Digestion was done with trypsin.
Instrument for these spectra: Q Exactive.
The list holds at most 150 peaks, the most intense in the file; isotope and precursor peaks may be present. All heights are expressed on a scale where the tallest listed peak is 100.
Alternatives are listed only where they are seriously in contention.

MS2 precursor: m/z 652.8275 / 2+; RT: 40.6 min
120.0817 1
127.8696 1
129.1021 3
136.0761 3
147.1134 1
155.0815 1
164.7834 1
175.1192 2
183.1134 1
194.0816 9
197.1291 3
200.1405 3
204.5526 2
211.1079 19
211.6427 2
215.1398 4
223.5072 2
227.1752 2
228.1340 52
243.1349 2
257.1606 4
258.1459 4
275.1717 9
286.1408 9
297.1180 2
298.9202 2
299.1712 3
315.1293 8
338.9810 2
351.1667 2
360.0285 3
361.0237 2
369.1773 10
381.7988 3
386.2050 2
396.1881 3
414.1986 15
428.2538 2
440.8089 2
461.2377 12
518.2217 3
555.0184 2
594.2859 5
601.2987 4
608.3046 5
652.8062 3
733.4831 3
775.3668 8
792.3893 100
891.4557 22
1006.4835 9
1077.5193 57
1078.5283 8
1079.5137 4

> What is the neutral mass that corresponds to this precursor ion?
1303.640 Da, found by subtracting 1.00728 from the m/z and multiplying the difference by 2.

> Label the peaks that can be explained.
147.1134 (y1 +K); 275.1717 (y2 +Q); 461.2377 (y4 +GE); 608.3046 (y5 +F); 792.3893 (y7 +PS); 891.4557 (y8 +V); 1006.4835 (y9 +D); 1077.5193 (y10 +A); 228.1340 (b2 +VQ); 299.1712 (b3 +A); 414.1986 (b4 +D); 129.1021 (y1-H2O); 257.1606 (y2-H2O); 258.1459 (y2-NH3); 386.2050 (y3-H2O); 775.3668 (y7-NH3); 594.2859 (y11-H2O++); 211.1079 (b2-NH3); 396.1881 (b4-H2O); 200.1405 (a2); 197.1291 (int(VP)); 286.1408 (int(ADV)); 315.1293 (int(QAD)); 518.2217 (int(PSFGE)); 120.0817 (F immonium); 1078.5283 (y10 iso1)

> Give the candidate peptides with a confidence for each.
1) VQADVPSFGEQK: very strong

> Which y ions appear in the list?
y1, y2, y4, y5, y7, y8, y9 and y10.

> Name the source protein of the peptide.
Phospholipid-transporting ATPase (PF3D7_1219600, Q8I5L4), residues 525 to 536.